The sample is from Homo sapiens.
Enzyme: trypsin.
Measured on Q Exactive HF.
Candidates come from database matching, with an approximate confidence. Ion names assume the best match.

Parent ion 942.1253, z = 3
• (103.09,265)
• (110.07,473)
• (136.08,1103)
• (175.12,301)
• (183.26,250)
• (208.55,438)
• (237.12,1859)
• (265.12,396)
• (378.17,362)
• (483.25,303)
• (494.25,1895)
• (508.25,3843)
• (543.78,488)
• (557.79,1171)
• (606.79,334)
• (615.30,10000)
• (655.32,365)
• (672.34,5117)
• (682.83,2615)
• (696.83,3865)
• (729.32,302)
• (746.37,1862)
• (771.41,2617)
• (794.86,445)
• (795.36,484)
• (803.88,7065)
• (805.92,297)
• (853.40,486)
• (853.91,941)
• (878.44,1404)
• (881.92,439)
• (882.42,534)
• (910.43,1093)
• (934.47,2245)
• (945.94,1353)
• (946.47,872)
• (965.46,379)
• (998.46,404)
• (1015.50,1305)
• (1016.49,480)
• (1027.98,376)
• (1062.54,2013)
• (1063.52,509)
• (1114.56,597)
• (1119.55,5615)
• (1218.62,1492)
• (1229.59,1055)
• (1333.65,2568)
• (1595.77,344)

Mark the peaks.
y1 +R (175.12); y6 (672.34); y7 +V (771.41); y8 +Y (934.47); y10 +GA (1062.54); y11 +G (1119.55); y12 +V (1218.62); y13 +D (1333.65); y15 +YV (1595.77); b2 +TY (265.12); b7 (878.44); b8 +H (1015.50); b8(2+) (508.25); b9 +V (1114.56); b9(2+) (557.79); b10 +D (1229.59); b10(2+) (615.30); b11(2+) +Y (696.83); b12(2+) +V (746.37); b13(2+) +D (803.88); b15(2+) +VG (881.92); b16(2+) +G (910.43); b17(2+) +A (945.94); y6-NH3 (655.32); y9-H2O(2+) (494.25); y18-NH3(2+) (965.46); b8-NH3 (998.46); b10-NH3(2+) (606.79); b13-H2O(2+) (794.86); b13-NH3(2+) (795.36); a2 (237.12); VDY internal (378.17); imm. H (110.07); imm. Y (136.08); b15(2+) M+1 (882.42)

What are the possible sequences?
TYTIRNEHVDYVDVGGAYVGPTQNR, 0.99